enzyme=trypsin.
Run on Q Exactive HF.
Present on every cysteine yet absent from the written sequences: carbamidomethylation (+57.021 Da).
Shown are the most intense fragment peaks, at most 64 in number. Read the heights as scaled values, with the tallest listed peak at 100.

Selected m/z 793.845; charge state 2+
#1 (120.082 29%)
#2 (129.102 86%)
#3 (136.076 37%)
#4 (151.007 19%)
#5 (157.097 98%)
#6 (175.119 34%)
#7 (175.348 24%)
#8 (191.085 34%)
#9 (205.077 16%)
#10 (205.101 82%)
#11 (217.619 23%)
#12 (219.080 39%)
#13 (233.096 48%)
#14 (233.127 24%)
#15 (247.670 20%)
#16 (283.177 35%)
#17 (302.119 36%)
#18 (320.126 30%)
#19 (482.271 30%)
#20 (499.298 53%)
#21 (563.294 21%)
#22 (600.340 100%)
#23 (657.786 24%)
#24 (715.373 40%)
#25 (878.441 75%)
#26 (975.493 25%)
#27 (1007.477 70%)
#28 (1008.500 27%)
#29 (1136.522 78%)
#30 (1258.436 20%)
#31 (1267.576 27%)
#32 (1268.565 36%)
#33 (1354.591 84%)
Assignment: TMSMEEYDTPNLR (very strong)
PTMs: none; Monoisotopic mass: 1585.6752 Da; Explained intensity: 61%; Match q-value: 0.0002; Measured neutral mass: 1585.675 Da
Identified fragments: 136.08: Y immonium, 175.12: y1+, 191.09: int. MS-CO, 205.10: a2+, 219.08: int. MS, 233.10: b2+, 302.12: b3-H2O+, 320.13: b3+, 482.27: y4-NH3+, 499.30: y4+, 600.34: y5+, 715.37: y6+, 878.44: y7+, 1007.48: y8+, 1136.52: y9+, 1354.59: y11+